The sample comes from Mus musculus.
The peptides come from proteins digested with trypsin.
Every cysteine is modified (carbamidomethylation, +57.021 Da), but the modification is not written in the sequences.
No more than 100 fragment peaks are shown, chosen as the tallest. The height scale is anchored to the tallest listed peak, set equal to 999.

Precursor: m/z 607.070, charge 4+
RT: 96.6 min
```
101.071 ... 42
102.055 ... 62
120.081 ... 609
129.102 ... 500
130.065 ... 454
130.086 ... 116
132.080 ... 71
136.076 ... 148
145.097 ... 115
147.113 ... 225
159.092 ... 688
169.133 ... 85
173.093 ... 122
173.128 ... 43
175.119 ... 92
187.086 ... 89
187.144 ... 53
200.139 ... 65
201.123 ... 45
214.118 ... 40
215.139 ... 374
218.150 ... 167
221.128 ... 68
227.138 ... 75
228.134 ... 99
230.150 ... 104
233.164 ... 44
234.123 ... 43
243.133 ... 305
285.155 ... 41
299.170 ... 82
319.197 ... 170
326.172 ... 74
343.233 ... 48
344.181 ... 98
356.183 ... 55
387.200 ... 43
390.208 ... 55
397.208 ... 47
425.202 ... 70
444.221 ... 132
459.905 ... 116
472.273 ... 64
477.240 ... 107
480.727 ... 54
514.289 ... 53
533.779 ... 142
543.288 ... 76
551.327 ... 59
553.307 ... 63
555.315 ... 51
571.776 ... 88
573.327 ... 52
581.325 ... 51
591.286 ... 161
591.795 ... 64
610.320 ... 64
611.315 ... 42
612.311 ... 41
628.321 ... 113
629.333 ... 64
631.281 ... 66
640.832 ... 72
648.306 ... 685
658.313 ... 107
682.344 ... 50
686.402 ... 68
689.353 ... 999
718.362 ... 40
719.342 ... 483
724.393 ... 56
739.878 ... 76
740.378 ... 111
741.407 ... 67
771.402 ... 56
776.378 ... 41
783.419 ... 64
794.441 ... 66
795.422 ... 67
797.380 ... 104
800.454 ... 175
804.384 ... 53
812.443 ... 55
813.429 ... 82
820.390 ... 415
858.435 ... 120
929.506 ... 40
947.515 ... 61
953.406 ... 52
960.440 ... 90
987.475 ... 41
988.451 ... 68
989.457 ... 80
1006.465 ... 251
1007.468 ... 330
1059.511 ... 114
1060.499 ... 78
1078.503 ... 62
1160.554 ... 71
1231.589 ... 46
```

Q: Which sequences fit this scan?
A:
* TKIETLNFTPVDDRVDYVTAK (99%)

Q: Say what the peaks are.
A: 689.353 (y_12++); 120.081 (F immonium); 129.102 (y_1-H2O); 147.113 (y_1); 800.454 (b_7); 319.197 (y_3); 218.150 (y_2); 591.286 (y_10++); 136.076 (Y immonium); 533.779 (y_9++); 130.086 (y_1-NH3); 459.905 (y_12+++); 740.378 (y_13++ isotope); 230.150 (b_2); 344.181 (internal-IET); 739.878 (y_13++); 326.172 (internal-IET-H2O); 640.832 (y_11++); 686.402 (b_6); 795.422 (y_7); 200.139 (y_2-H2O); 783.419 (b_7-NH3); 472.273 (b_4); 102.055 (E immonium); 947.515 (b_8); 356.183 (y_9+++); 573.327 (b_5); 555.315 (b_5-H2O); 581.325 (y_5); 343.233 (b_3); 201.123 (y_2-NH3); 929.506 (b_8-H2O)

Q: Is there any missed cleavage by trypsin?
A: 2: after K2 and R14.

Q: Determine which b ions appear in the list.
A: b2, b3, b4, b5, b6, b7 and b8.

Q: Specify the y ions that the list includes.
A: y1, y2, y3, y5, y7, y9, y10, y11, y12 and y13.